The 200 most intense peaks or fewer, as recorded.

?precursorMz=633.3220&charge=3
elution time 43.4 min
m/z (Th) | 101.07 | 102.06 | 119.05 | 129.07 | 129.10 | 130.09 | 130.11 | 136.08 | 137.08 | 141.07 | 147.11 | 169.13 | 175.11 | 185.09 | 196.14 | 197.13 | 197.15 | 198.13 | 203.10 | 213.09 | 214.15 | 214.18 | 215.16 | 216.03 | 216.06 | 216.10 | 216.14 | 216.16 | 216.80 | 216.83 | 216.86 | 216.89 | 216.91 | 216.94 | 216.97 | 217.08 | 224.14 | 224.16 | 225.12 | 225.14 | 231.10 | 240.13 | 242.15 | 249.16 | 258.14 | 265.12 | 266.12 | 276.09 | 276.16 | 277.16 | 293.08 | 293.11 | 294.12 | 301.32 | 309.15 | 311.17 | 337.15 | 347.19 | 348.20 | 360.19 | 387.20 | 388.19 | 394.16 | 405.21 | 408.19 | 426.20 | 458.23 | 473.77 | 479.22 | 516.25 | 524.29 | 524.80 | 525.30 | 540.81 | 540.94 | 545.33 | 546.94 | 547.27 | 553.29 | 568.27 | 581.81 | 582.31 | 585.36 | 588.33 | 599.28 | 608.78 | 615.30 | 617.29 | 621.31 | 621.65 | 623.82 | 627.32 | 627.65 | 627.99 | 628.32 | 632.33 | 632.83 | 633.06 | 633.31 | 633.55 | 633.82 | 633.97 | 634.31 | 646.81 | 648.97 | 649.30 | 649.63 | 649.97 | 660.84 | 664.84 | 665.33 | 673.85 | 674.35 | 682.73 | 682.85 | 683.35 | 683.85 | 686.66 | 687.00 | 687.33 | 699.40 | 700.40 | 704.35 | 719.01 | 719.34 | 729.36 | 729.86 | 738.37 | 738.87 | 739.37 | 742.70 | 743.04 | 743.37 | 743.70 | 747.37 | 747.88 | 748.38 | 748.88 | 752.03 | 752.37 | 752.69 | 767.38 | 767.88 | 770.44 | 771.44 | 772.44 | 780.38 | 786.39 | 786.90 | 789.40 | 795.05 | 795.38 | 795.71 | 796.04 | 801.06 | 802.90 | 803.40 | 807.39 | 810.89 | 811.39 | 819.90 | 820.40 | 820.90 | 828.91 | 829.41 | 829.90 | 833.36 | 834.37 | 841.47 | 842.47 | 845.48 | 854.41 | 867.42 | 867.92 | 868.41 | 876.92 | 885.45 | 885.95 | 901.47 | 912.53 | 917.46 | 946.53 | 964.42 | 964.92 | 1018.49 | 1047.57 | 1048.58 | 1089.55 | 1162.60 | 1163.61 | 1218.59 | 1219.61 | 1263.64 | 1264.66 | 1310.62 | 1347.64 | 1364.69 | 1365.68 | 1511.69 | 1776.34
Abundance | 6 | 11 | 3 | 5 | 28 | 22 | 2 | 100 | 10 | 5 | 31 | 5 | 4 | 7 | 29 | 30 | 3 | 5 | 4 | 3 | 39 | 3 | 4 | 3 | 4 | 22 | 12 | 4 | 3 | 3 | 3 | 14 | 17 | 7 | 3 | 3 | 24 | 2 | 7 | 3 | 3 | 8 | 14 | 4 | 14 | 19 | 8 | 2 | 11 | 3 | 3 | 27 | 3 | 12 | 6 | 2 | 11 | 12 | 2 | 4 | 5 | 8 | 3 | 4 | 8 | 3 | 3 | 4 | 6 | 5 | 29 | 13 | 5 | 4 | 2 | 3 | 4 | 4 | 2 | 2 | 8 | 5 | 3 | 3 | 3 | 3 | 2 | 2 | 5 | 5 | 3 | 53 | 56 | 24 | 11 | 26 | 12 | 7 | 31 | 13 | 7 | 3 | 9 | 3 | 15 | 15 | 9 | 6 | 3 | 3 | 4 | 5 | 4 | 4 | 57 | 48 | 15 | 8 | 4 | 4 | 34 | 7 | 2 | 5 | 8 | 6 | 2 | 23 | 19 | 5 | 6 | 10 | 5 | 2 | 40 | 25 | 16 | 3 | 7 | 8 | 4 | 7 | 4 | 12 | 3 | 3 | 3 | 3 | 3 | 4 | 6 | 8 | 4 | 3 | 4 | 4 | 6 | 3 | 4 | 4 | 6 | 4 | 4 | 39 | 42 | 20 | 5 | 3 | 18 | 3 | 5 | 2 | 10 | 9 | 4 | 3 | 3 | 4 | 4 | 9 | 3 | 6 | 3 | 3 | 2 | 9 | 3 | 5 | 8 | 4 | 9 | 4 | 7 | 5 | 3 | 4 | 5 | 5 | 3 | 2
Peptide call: QLYETTDTTTRLQAEK
Chance of being right: 99%
Modifications: none
Chemical formula: C80H132N22O31
Calculated mass: 1896.9429 Da
Bonds covered: 13 of 15
Protein: Exportin-7 (Xpo7, Q9EPK7)
Organism: Mus musculus
Measured neutral mass: 1896.944 Da
Peak identities:
147.11: y1 +K
276.16: y2 +E
347.19: y3 +A
588.33: y5 +LQ
845.48: y7 +TR
946.53: y8 +T
473.77: y8²⁺
1047.57: y9 +T
524.29: y9²⁺
1162.60: y10 +D
581.81: y10²⁺
1263.64: y11 +T
1364.69: y12 +T
682.85: y12²⁺
747.37: y13²⁺ +E
828.91: y14²⁺ +Y
885.45: y15²⁺ +L
242.15: b2 +QL
405.21: b3 +Y
1310.62: b11
129.10: y1-H2O
130.09: y1-NH3
258.14: y2-H2O
458.23: y4-NH3
623.82: y11-NH3²⁺
673.85: y12-H2O²⁺
738.37: y13-H2O²⁺
819.90: y14-H2O²⁺
876.92: y15-NH3²⁺
224.14: b2-H2O
225.12: b2-NH3
387.20: b3-H2O
388.19: b3-NH3
516.25: b4-H2O
617.29: b5-H2O
833.36: b7-H2O
646.81: b11-H2O²⁺
767.38: b13-H2O²⁺
802.90: b14-H2O²⁺
803.40: b14-NH3²⁺
867.42: b15-H2O²⁺
101.07: a1
214.15: a2
627.32: p-H2O³⁺
175.11: int(TT-CO)
185.09: int(TT-H2O)
203.10: int(TT)
213.09: int(ET-H2O)
217.08: int(TD)
231.10: int(ET)
249.16: int(LY-CO)
265.12: int(YE-CO)
277.16: int(LY)
293.11: int(YE)
394.16: int(YET)
102.06: E immonium
136.08: Y immonium
130.11: y1-H2O isotope
137.08: Y immonium isotope
215.16: a2 isotope
225.14: b2-H2O isotope
294.12: int(YE) isotope
348.20: y3 isotope
524.80: y9²⁺ isotope
525.30: y9²⁺ 2nd isotope
582.31: y10²⁺ isotope
627.65: p-H2O³⁺ isotope
627.99: p-H2O³⁺ 2nd isotope
628.32: p-H2O³⁺ 3rd isotope
674.35: y12-H2O²⁺ isotope
683.35: y12²⁺ isotope
683.85: y12²⁺ 2nd isotope
738.87: y13-H2O²⁺ isotope
739.37: y13-H2O²⁺ 2nd isotope
747.88: y13²⁺ isotope
748.38: y13²⁺ 2nd isotope
748.88: y13²⁺ 3rd isotope
767.88: b13-H2O²⁺ isotope
820.40: y14-H2O²⁺ isotope
820.90: y14-H2O²⁺ 2nd isotope
829.41: y14²⁺ isotope
829.90: y14²⁺ 2nd isotope
834.37: b7-H2O isotope
867.92: b15-H2O²⁺ isotope
885.95: y15²⁺ isotope
1048.58: y9 isotope
1163.61: y10 isotope
1264.66: y11 isotope
Probable second peptide in the scan: EGPAAAAPGPSLTK, 2+, precursor 633.84. Ions: b5 426.20, b7 568.27, y7 699.40, y8 770.44

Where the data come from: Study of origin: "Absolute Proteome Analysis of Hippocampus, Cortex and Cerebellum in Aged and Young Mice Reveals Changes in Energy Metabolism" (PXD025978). The biological material was derived from Mus musculus. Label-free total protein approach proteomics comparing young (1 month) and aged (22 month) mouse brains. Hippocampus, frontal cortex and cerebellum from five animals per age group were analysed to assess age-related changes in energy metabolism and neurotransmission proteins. Sample details: strain: C57BL/10J; extract: SDS lysate, MED FASP LysC and trypsin digest. Cleaved with trypsin. Run on Q Exactive HF, fragmented with HCD.